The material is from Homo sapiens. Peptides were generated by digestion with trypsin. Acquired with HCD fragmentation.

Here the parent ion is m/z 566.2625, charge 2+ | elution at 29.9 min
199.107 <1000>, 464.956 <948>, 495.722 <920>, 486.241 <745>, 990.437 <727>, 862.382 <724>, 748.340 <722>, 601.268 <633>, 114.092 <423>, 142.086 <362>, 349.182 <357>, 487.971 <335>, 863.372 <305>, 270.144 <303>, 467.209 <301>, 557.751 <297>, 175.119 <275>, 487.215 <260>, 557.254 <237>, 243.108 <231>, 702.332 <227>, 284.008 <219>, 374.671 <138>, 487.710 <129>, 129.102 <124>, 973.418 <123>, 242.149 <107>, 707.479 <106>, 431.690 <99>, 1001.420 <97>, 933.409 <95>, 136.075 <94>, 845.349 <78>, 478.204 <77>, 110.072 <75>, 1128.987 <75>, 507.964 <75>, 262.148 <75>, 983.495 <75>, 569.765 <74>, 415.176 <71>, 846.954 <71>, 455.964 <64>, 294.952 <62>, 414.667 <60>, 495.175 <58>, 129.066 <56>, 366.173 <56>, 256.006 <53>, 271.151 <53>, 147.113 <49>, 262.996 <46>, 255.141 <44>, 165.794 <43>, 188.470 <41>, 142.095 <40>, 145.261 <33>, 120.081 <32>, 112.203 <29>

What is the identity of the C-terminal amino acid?
Arginine (R).

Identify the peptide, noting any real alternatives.
(+42.01)-VGANFDHSSR
How sure: very high, 99%

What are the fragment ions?
175.119 [y1], 262.148 [y2], 349.182 [y3], 486.241 [y4], 601.268 [y5], 748.340 [y6], 374.671 [y6++], 862.382 [y7], 431.690 [y7++], 933.409 [y8], 467.209 [y8++], 990.437 [y9], 495.722 [y9++], 142.086 [b1], 199.107 [b2], 270.144 [b3], 845.349 [y7-NH3], 973.418 [y9-NH3], 366.173 [b4-H2O], 114.092 [a1], 242.149 [a3], 557.254 [precursor-H2O++], 557.751 [precursor-NH3++], 129.066 [internal GA], 243.108 [internal GAN], 110.072 [immonium H], 120.081 [immonium F]

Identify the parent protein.
Centrosomal AT-AC splicing factor (CENATAC, Q86UT8), residues 282 to 291.

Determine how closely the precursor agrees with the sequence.
The expected m/z is 566.2625, making the error 0.0 ppm.

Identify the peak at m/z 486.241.
Ion y4 is the peak at m/z 486.241: the last 4 residues (HSSR), charge 1+.

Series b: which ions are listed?
b1, b2 and b3.